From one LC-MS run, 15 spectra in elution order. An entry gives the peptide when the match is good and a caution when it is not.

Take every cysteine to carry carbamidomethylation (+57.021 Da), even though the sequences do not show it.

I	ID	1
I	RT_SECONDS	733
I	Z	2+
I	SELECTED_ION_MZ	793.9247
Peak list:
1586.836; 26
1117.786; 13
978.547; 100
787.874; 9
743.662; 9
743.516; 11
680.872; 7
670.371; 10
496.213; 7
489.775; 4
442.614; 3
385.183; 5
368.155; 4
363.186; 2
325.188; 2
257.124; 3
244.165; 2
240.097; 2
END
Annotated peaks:
244.165	y2
978.547	y8
489.775	y8++
240.097	b2
368.155	b3
496.213	b4
1586.836	p
257.124	internal QQ
385.183	internal QQQ
Leading candidate: (pyro)-QQQQLPQQRPQPK
P(correct): 90%
Competing matches: -
Protein match: Uncharacterized protein (CHLRE_07g323450v5, A0A2K3DJ67); Location: 511-523

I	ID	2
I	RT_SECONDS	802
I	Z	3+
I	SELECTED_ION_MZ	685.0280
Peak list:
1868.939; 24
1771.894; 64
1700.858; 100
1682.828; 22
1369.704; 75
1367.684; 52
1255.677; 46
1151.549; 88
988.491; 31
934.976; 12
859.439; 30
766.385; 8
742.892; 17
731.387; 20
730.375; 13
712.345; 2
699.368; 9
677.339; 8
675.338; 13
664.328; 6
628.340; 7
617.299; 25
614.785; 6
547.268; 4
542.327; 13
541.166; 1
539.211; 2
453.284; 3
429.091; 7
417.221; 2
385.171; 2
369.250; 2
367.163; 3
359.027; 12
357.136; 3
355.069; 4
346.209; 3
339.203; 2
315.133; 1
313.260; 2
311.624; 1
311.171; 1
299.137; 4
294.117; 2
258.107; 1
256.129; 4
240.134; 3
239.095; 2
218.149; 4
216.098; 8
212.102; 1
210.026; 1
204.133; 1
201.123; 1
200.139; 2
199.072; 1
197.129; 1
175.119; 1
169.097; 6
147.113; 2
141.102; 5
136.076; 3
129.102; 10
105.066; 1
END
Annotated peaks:
218.149	y2
346.209	y4
542.327	y6
1255.677	y12
628.340	y12++
699.368	y14++
742.892	y15++
1700.858	y17
1771.894	y18
1868.939	y19
934.976	y19++
200.139	y2-H2O
201.123	y2-NH3
1682.828	y17-H2O
240.134	internal APA
256.129	internal PAS
385.171	internal PASE
453.284	internal PVGAK
Leading candidate: LAPASESAANTQDRVPVGAKA
P(correct): 90%
Competing matches: -
Protein match: Cyanobacterial-type MPBQ/MSBQ methyltransferase (CHLRE_14g624350v5, Q6WEE4); Location: 405-425

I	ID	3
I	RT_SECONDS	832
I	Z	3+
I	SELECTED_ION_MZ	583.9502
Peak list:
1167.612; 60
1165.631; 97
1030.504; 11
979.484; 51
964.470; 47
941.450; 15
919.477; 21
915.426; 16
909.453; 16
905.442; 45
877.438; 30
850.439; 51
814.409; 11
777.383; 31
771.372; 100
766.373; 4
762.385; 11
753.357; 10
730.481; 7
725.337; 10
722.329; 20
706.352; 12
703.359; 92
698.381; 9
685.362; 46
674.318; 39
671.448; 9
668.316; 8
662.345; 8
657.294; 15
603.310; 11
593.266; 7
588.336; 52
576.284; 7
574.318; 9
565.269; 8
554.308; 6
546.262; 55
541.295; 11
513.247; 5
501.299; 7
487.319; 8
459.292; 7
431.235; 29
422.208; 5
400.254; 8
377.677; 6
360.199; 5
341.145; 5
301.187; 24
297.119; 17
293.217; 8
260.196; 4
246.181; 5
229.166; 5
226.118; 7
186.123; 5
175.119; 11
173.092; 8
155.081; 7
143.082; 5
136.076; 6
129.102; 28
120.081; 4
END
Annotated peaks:
175.119	y1
360.199	y3
431.235	y4
546.262	y5
674.318	y6
771.372	y7
915.426	y9
722.329	b6
979.484	b9
657.294	y6-NH3
753.357	y7-H2O
377.677	y7-NH3++
341.145	internal PQD
136.076	immonium Y
Leading candidate: YKSVEDLGSPQDAANR
P(correct): 99%
Competing matches: -
Protein match: PsbP C-terminal domain-containing protein (CHLRE_08g362900v5, A0A2K3DGM6); Location: 134-149
Likely also present: EANFDSTVGPK (2+), giving y3 301.187, y4 400.254, y5 501.299, y6 588.336, y7 703.359, y9 964.470

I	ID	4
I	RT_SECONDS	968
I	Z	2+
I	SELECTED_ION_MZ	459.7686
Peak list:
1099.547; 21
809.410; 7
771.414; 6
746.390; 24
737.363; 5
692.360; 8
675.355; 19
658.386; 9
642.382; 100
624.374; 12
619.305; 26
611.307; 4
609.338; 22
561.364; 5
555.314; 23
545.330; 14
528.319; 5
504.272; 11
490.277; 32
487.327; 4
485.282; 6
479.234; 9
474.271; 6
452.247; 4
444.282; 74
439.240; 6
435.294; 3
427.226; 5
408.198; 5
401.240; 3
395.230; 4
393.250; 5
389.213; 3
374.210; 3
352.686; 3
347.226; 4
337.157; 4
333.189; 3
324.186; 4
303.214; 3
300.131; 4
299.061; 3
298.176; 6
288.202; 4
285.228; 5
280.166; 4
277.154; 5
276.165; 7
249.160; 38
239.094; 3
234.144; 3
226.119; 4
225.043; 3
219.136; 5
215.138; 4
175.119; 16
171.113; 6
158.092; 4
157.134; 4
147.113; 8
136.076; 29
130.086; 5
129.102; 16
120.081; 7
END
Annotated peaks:
147.113	y1
347.226	y3
444.282	y4
545.330	y5
642.382	y6
277.154	b2
374.210	b3
129.102	y1-H2O
130.086	y1-NH3
624.374	y6-H2O
249.160	a2
280.166	internal TPV-H2O
298.176	internal TPV
395.230	internal PTPV
136.076	immonium Y
Leading candidate: YLPTPVTK
P(correct): 98%
Competing matches: -

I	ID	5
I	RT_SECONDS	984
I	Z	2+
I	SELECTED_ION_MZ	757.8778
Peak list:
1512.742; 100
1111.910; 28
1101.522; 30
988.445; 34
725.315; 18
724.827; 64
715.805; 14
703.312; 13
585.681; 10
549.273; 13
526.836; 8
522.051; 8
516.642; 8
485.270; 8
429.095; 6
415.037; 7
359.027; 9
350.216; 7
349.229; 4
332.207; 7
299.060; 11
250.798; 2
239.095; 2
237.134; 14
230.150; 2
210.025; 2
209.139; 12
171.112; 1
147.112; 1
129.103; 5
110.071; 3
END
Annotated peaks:
147.112	y1
549.273	y5
237.134	b2
350.216	b3
129.103	y1-H2O
230.150	y2-CH4SO
485.270	y5-CH4SO
332.207	b3-H2O
209.139	a2
110.071	immonium H
Leading candidate: HVLISVDDSPASM(ox)K
P(correct): 90%
Competing matches: -
Protein match: UspA domain-containing protein (CHLRE_12g542350v5, A8IXZ2); Location: 8-21

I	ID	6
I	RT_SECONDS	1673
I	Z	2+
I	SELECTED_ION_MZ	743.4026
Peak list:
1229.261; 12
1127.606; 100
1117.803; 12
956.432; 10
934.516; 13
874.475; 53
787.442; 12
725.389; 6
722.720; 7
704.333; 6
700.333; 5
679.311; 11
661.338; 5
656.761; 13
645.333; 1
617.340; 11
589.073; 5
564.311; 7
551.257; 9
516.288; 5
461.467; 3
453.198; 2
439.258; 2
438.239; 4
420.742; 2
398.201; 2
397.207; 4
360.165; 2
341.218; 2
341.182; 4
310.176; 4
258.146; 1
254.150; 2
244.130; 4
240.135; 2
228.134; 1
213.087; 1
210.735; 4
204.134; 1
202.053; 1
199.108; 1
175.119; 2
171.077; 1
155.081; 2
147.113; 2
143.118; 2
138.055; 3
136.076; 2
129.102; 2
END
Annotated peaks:
175.119	y1
516.288	y6
617.340	y7
787.442	y9
874.475	y10
1127.606	y13
564.311	y13++
258.146	b3
240.135	b3-H2O
341.182	b4-H2O
438.239	b5-H2O
143.118	a2
155.081	internal PG
199.108	internal TP
244.130	internal GVS
254.150	internal PGV
398.201	internal PGVSG
Leading candidate: GLSTPGVSGITGAAAAR
P(correct): 90%
Competing matches: -
Protein match: PH domain-containing protein (CHLRE_16g653700v5, A0A2K3CT15); Location: 615-631

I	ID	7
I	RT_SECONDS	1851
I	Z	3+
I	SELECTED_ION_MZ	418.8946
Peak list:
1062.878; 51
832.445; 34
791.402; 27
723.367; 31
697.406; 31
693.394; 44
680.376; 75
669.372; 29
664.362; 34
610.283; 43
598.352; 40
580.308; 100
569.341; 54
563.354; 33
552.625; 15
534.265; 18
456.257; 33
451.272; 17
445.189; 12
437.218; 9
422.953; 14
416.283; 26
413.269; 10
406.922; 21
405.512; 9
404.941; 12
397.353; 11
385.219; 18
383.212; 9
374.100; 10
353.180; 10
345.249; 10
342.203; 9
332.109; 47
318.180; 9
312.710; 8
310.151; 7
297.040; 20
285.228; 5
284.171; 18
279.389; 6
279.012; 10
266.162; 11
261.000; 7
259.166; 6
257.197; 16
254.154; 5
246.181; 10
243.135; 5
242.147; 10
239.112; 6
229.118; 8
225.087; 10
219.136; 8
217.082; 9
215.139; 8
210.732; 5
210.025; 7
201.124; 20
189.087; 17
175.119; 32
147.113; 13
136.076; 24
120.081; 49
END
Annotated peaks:
147.113	y1
284.171	y2
385.219	y3
456.257	y4
569.341	y5
697.406	y6
217.082	b2
332.109	b3
445.189	b4
266.162	y2-H2O
680.376	y6-NH3
189.087	a2
310.151	internal ATH
342.203	internal DLL
Leading candidate: SEDLLQIATHK
P(correct): 99%
Competing matches: -

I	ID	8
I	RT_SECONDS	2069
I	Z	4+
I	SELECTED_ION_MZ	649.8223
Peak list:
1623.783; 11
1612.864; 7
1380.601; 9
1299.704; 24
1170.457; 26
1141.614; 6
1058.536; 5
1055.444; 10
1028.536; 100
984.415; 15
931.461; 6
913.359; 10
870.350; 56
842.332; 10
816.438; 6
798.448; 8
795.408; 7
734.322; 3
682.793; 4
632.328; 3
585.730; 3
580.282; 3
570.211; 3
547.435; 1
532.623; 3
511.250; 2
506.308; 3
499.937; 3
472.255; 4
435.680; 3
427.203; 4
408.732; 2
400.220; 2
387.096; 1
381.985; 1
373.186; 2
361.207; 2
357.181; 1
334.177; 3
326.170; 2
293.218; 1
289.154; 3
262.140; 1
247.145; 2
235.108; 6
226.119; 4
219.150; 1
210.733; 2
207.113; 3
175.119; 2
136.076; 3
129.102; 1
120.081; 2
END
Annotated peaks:
175.119	y1
408.732	y7++
1028.536	y9
1141.614	y10
1612.864	y14
570.211	b5
842.332	b9
913.359	b10
984.415	b11
798.448	y7-H2O
400.220	y7-NH3++
219.150	internal FV-CO
226.119	internal PQ
247.145	internal FV
326.170	internal IPD
373.186	internal PQF
472.255	internal PQFV
120.081	immonium F
Leading candidate: SESHESGAGAAPQFVIPDADKEVVR
P(correct): 90%
Competing matches: -
Protein match: Importin N-terminal domain-containing protein (CHLRE_13g562450v5, A0A2K3CZ13); Location: 73-97

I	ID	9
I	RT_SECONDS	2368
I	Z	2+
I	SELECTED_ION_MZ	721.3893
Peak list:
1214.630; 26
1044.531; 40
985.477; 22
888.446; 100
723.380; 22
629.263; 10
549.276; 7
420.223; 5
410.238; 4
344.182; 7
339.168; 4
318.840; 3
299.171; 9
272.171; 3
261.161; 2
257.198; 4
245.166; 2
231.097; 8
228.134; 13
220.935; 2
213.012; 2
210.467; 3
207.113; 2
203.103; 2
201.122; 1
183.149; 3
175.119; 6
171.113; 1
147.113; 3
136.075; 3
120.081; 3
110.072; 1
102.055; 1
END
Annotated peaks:
147.113	y1
420.223	y3
549.276	y4
888.446	y7
1044.531	y9
1214.630	y11
228.134	b2
299.171	b3
171.113	internal AV
102.055	immonium E
Leading candidate: VQAVGVPIEECLK
P(correct): 99%
Competing matches: -
Protein match: ERD4-related membrane protein (CHLRE_08g360600v5, A0A2K3DGI6); Location: 545-557

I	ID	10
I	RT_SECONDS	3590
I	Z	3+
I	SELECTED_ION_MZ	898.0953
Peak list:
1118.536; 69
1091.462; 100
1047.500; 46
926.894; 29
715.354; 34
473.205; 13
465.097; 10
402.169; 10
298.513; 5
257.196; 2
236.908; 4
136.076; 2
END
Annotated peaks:
1047.500	y9
1118.536	y10
1091.462	b9
473.205	b8-NH3++
Leading candidate: RVEEM(ox)TEAELEQLASEVDADKQR
P(correct): 60%
Competing matches: anything else (prob. 40%)

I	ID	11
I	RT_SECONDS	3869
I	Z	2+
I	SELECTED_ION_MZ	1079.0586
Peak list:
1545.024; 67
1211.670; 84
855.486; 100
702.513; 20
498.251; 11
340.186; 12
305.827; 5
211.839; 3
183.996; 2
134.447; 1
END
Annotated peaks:
855.486	y7
1211.670	y11
498.251	b5
340.186	internal PLE
Leading candidate: APLESYADVGGLEPQIQEIK
P(correct): 60%
Competing matches: anything else (prob. 40%)

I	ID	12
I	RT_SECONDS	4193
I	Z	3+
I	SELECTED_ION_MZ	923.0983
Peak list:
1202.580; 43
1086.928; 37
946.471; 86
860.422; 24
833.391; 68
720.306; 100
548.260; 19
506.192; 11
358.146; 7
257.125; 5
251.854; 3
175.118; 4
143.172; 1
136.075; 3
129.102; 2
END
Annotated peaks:
175.118	y1
548.260	y4
720.306	y6
833.391	y7
946.471	y8
1202.580	y10
257.125	internal QQ
Leading candidate: AKNSAGTEM(ox)AVTCEVQQLLGDNCVR
P(correct): 90%
Competing matches: -
Protein match: ATP synthase subunit beta, chloroplastic (atpB, P06541); Location: 41-65

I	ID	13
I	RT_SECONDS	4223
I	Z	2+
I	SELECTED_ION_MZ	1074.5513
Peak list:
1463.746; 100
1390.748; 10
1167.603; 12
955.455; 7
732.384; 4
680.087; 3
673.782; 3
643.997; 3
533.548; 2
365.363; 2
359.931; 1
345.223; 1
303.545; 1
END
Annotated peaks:
345.223	y3
955.455	y9
1167.603	y11
1463.746	y14
732.384	y14++
Leading candidate: ALGNTLDPQALVSTYGSDAVR
P(correct): 60%
Competing matches: anything else (prob. 40%)

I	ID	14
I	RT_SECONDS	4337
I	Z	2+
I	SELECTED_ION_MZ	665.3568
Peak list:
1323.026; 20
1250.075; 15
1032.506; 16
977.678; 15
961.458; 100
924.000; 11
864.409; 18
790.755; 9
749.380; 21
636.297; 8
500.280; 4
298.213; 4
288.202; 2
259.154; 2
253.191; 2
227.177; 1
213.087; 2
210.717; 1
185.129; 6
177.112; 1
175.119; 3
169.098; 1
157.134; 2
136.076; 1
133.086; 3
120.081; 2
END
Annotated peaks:
175.119	y1
636.297	y5
749.380	y6
864.409	y7
961.458	y8
1032.506	y9
185.129	b2
298.213	b3
157.134	a2
169.098	internal AP
213.087	internal PD
227.177	internal LL
Leading candidate: ALLAPDLAQMMR
P(correct): 99%
Competing matches: -
Protein match: Protein translocase subunit SecA (CHLRE_12g517900v5, A0A2K3D3X9); Location: 810-821

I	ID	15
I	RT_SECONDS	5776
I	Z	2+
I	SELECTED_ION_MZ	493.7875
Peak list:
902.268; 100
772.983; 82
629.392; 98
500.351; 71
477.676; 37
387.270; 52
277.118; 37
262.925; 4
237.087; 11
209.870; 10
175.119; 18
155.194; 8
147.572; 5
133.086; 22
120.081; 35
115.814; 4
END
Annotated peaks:
175.119	y1
387.270	y3
500.351	y4
629.392	y5
277.118	internal FE
120.081	immonium F
Leading candidate: (pyro)-QVFELLVR
P(correct): 98%
Competing matches: -

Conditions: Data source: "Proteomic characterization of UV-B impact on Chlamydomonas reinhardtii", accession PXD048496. The origin of the sample is Chlamydomonas reinhardtii. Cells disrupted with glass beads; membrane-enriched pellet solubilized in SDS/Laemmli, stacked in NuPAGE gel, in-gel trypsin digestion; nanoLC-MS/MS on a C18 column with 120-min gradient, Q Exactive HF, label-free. The sample: material: cells, membrane-enriched pellet; treatment: UV-B; time: 16 h; medium: High Salt Medium. Proteolysis was carried out with trypsin. Analysis was carried out on Q Exactive HF.